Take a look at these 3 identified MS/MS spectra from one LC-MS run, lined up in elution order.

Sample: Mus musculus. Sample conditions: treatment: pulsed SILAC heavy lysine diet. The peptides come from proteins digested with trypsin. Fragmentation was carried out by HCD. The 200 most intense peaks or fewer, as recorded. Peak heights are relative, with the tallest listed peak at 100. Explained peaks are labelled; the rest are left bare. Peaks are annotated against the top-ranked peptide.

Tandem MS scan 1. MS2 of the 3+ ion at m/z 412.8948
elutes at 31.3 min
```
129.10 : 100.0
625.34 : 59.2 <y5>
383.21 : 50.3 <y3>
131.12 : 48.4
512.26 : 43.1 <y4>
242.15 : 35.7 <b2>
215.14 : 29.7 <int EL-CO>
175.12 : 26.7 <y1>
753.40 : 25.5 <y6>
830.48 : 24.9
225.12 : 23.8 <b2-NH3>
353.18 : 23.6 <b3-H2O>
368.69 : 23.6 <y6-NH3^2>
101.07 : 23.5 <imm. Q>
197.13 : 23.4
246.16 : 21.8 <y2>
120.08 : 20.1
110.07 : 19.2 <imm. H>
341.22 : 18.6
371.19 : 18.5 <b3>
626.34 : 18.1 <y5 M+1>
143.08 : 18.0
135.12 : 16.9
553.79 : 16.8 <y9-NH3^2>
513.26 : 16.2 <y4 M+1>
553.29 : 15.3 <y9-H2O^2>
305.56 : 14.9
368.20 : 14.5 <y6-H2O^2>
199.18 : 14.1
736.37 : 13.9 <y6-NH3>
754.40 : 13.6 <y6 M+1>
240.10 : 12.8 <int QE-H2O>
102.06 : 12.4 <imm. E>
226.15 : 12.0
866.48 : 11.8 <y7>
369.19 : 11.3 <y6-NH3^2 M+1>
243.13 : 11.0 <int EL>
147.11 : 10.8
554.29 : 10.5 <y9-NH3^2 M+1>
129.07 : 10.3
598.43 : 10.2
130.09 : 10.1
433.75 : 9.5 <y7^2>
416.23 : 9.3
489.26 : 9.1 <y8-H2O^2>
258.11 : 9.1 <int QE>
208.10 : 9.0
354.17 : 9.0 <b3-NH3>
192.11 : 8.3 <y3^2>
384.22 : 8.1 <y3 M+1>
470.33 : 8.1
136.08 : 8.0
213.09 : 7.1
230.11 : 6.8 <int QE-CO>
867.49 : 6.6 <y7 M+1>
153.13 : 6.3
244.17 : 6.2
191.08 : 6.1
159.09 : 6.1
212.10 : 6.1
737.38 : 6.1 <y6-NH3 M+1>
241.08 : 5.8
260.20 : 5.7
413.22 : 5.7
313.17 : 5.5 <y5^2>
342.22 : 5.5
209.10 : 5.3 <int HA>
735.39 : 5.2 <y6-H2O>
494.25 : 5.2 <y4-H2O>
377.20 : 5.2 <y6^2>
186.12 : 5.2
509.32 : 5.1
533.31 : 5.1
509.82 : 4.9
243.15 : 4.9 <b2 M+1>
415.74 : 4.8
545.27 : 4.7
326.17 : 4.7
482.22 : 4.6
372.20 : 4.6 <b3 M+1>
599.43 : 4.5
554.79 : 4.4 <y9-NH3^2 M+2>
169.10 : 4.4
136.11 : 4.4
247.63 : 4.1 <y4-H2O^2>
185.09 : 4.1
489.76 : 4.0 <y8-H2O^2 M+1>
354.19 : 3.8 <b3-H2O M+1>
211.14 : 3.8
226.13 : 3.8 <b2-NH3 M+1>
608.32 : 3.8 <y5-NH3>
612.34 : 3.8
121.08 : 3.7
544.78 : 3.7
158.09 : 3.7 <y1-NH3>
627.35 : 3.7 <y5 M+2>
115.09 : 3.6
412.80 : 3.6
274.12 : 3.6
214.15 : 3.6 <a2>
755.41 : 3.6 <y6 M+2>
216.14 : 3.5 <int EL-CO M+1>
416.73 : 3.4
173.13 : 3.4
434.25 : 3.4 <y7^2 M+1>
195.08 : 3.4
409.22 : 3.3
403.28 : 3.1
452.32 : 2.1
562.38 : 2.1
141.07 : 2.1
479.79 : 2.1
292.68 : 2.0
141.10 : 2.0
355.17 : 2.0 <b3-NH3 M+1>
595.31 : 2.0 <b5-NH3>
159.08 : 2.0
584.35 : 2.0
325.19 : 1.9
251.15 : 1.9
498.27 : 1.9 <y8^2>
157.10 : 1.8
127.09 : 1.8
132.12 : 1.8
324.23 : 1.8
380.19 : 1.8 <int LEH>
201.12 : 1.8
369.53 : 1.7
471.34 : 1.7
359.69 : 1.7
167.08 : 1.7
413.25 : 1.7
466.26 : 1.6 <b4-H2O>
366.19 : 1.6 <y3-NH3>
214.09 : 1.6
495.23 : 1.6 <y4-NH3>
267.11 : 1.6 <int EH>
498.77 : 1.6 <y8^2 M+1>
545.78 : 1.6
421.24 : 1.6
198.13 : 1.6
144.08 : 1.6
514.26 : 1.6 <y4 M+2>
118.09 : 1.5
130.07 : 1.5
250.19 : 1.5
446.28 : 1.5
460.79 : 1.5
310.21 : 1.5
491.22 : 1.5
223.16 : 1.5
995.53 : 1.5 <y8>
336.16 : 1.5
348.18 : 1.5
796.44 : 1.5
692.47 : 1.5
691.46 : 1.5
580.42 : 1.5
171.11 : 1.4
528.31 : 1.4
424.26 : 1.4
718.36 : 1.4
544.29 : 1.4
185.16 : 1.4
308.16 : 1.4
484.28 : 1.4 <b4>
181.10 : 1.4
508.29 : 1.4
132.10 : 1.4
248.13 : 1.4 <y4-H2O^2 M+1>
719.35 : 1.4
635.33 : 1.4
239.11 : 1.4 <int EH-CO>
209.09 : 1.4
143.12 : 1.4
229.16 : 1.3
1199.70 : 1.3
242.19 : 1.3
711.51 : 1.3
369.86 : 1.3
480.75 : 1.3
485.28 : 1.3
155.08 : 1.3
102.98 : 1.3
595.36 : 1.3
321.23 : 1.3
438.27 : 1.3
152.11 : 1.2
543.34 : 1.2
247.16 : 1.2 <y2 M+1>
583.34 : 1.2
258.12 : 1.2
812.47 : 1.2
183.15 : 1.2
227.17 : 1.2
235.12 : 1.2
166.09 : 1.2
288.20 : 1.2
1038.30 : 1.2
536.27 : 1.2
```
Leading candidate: LQELQLEHAR (near certain)
Chemical formula: C53H89N17O17
Theoretical neutral mass: 1235.6622 Da
Order not shown by the fragments: L1-Q2

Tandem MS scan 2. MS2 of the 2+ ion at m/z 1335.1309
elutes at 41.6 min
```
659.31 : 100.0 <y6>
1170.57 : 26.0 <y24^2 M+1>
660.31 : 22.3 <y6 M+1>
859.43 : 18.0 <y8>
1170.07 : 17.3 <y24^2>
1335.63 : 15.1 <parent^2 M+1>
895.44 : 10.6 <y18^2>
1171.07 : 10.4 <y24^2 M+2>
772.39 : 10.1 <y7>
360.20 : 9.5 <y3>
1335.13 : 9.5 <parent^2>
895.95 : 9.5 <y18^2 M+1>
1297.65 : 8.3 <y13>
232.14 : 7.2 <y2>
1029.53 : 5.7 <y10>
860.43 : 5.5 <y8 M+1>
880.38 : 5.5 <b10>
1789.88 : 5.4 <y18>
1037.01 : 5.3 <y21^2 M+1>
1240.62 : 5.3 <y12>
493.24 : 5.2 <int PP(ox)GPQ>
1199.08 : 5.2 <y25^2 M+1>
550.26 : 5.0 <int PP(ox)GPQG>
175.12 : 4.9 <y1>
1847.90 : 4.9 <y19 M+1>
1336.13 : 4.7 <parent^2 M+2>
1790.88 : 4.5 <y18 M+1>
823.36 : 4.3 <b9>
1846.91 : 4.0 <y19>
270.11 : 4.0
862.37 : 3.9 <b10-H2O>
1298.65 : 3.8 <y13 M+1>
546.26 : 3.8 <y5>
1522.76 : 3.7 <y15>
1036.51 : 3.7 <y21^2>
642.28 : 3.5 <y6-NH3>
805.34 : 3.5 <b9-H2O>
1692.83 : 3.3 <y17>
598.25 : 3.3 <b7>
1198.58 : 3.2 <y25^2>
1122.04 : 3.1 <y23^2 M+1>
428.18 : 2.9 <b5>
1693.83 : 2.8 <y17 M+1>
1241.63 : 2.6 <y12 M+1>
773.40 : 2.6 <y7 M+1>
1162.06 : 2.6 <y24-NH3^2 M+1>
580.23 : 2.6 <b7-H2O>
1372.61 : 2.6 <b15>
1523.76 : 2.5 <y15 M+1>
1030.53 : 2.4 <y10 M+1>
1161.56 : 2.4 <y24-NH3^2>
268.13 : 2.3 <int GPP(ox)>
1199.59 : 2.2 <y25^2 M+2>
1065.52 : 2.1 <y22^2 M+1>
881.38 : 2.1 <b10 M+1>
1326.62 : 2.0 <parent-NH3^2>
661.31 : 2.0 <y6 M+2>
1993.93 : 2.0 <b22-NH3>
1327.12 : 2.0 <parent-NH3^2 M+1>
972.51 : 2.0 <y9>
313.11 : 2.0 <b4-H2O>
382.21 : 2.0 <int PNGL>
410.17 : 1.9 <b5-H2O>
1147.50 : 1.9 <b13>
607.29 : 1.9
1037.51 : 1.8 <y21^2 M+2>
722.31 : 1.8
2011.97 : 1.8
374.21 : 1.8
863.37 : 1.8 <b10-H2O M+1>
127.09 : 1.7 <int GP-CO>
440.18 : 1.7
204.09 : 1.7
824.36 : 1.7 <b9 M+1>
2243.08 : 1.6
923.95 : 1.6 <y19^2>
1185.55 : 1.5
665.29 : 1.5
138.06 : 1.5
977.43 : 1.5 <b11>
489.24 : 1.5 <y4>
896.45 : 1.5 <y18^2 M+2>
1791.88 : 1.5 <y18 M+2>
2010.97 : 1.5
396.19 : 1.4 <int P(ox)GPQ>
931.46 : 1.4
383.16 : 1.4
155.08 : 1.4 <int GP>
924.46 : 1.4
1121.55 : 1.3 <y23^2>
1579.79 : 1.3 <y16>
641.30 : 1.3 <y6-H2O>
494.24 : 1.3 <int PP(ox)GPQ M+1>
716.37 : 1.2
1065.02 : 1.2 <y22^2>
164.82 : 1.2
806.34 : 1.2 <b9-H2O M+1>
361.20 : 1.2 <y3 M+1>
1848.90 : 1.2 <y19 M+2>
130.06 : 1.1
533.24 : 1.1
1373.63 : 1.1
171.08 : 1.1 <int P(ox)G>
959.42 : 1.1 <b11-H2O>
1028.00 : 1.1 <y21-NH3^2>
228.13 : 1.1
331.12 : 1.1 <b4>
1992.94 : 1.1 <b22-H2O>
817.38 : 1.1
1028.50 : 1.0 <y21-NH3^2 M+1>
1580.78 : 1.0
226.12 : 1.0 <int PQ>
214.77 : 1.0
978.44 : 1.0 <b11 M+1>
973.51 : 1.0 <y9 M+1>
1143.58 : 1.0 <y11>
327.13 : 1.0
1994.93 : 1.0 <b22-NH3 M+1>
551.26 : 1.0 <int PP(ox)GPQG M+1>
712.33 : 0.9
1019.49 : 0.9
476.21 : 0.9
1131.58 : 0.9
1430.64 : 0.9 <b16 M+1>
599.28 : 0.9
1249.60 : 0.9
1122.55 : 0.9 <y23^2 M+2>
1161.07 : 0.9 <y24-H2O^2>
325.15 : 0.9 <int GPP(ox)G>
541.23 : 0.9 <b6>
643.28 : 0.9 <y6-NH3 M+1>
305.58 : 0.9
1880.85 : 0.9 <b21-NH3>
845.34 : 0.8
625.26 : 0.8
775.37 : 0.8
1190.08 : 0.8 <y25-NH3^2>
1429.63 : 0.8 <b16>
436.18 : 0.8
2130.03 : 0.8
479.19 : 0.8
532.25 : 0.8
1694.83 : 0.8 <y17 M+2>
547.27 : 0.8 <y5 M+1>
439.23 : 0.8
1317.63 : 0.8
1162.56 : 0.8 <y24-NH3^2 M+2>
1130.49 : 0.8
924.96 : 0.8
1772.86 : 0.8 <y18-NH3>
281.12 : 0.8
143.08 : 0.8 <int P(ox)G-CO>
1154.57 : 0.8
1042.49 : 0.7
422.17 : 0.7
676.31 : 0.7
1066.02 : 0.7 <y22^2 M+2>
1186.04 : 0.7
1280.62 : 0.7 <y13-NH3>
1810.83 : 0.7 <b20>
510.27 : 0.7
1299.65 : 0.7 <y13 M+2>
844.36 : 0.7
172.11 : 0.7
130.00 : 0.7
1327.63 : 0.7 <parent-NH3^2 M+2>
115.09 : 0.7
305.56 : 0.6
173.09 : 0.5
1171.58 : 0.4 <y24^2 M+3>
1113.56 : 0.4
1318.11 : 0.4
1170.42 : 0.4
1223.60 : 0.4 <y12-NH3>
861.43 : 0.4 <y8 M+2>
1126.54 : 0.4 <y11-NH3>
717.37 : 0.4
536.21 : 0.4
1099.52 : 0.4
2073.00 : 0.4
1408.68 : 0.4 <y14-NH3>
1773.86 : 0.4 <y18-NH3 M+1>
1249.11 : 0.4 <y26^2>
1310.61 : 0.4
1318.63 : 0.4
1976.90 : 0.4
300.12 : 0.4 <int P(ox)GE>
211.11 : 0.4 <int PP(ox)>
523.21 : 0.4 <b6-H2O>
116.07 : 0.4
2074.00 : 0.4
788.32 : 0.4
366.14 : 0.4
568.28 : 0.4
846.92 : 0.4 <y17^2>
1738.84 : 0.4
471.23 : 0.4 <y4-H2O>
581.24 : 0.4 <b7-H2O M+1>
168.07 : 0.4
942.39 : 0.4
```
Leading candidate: GDTGPP(ox)GPQGPP(ox)GPQGPNGLSIP(ox)GEQGR (very likely)
Chemical formula: C111H173N35O42
Theoretical neutral mass: 2668.2477 Da
Order not shown by the fragments: G1-D2, P8-Q9, P14-Q15

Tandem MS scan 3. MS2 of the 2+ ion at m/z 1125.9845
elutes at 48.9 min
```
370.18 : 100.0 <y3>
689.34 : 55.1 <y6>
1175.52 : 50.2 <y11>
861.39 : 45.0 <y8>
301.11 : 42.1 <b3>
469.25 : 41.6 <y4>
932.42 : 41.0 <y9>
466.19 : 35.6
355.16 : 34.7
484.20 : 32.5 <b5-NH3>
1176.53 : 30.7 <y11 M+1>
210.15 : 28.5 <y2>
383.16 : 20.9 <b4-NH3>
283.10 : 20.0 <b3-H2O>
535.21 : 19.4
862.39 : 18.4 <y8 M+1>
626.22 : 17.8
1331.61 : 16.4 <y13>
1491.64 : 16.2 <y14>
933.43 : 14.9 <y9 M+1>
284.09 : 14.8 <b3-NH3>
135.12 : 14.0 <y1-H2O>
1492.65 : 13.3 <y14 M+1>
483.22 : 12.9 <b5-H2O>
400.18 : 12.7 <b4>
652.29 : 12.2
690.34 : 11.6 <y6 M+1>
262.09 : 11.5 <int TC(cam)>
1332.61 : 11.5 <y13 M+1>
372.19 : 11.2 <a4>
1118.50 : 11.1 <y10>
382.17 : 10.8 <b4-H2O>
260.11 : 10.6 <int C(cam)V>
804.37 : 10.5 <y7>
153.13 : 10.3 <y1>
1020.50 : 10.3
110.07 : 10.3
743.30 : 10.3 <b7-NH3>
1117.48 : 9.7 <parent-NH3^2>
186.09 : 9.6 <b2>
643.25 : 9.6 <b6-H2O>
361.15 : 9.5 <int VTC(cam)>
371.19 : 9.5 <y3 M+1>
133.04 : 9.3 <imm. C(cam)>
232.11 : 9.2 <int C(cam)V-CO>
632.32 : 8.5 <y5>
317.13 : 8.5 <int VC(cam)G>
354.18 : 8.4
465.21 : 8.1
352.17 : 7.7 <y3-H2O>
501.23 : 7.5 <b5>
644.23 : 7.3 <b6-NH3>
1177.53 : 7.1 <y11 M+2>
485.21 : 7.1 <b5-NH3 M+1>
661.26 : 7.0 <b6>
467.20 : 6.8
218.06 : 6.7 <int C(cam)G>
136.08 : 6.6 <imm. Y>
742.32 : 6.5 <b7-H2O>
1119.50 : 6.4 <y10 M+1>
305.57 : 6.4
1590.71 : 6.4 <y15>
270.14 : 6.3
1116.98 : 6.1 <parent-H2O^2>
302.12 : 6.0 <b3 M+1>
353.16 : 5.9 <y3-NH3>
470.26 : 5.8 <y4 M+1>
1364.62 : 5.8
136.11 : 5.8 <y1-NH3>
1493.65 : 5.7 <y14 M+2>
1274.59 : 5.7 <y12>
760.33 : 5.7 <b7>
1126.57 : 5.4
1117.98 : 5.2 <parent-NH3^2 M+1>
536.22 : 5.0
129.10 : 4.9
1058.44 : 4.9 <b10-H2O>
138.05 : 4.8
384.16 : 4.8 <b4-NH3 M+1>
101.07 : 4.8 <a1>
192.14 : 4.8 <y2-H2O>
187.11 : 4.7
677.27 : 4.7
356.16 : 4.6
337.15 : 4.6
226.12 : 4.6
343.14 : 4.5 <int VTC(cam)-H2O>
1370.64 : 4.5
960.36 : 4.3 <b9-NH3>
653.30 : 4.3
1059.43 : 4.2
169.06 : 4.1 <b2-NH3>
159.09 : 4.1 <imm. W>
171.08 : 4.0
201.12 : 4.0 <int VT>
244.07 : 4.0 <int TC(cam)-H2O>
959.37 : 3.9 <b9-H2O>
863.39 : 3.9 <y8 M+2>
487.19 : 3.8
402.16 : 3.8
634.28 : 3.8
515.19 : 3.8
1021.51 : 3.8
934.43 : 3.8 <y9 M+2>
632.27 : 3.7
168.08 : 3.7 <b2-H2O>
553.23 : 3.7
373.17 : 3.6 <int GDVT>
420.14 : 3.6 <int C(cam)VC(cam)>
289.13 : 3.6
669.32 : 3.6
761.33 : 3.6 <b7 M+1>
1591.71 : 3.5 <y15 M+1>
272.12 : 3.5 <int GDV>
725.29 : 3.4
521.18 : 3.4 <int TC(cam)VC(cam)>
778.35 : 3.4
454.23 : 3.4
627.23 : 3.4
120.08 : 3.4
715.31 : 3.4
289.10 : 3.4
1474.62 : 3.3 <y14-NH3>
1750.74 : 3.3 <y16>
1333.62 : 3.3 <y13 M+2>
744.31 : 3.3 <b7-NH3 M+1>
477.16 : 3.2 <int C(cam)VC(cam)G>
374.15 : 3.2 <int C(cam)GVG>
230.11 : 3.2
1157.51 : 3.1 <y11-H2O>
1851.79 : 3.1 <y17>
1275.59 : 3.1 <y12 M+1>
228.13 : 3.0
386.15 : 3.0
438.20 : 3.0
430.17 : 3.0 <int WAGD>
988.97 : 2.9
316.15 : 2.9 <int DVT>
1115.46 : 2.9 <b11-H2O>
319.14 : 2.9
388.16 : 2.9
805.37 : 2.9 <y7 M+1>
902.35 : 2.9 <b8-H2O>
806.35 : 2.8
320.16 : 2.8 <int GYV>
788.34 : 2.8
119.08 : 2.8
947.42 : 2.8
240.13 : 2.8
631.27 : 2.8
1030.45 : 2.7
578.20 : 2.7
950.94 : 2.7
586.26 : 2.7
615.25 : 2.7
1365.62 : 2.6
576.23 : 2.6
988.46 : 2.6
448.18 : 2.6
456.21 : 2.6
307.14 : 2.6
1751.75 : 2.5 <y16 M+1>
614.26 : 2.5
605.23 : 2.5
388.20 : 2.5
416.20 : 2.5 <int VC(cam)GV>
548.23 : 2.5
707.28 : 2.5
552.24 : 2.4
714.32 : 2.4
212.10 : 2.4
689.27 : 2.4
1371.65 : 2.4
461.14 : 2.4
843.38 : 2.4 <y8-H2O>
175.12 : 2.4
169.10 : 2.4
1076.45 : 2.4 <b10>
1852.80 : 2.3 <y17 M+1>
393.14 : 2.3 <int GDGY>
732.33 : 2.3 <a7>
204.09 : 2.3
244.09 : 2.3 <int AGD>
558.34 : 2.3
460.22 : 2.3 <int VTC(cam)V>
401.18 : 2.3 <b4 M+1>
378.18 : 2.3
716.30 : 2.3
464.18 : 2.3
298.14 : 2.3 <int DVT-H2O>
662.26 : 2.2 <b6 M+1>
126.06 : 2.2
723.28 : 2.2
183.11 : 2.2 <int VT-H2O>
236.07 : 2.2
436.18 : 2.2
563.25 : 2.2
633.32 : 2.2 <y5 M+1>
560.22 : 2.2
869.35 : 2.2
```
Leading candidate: QGDVTC(cam)VC(cam)GVGWAGDGYVC(cam)GK(+6) (near certain)
Chemical formula: C87[13C]6H141N27O32S3
Theoretical neutral mass: 2249.9599 Da
Order not shown by the fragments: Q1-G2